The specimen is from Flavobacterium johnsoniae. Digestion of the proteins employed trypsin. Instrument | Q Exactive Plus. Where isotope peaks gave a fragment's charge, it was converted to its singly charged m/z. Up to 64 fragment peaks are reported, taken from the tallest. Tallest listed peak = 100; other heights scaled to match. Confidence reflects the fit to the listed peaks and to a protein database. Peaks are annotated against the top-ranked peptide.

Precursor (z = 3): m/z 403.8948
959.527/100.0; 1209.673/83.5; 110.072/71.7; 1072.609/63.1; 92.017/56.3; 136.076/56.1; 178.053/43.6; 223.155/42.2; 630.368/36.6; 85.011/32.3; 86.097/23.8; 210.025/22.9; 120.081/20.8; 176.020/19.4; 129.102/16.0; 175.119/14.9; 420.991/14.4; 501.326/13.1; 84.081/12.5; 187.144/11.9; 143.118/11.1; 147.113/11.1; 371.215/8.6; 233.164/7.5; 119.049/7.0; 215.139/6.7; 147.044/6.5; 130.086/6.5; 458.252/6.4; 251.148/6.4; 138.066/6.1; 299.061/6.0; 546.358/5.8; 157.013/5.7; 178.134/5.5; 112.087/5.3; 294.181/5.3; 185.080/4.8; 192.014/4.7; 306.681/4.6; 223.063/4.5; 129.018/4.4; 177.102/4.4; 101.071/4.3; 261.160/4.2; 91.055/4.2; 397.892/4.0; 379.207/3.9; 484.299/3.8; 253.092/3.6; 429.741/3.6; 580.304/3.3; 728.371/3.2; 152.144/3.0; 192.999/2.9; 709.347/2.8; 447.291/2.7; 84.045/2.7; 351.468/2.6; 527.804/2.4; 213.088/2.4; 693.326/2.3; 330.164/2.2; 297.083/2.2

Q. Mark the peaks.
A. y1 +R = 175.12; y4 +IGR = 501.33; y5 +E = 630.37; y7²⁺ +LD = 429.74; y8 +T = 959.53; y9 +I = 1072.61; b2 +HI = 251.15; b5 +TLD = 580.30; b6 +E = 709.35; y3-NH3 = 371.22; y4-NH3 = 484.30; y5-H2O²⁺ = 306.68; y6-NH3 = 728.37; y9-H2O²⁺ = 527.80; a2 = 223.16; parent-H2O³⁺ = 397.89; parent = 1209.67; IT-CO internal = 187.14; IT internal = 215.14; TLD internal = 330.16; immonium E-H2O = 84.05; immonium L/I = 86.10; immonium H = 110.07; immonium R-NH3 = 112.09

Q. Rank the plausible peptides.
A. HITLDEIGRR, 99%

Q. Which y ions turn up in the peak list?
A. y1, y4, y5, y7, y8 and y9.

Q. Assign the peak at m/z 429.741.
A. The signal at m/z 429.741 is annotated y7²⁺: the last 7 residues (LDEIGRR), charge 2+.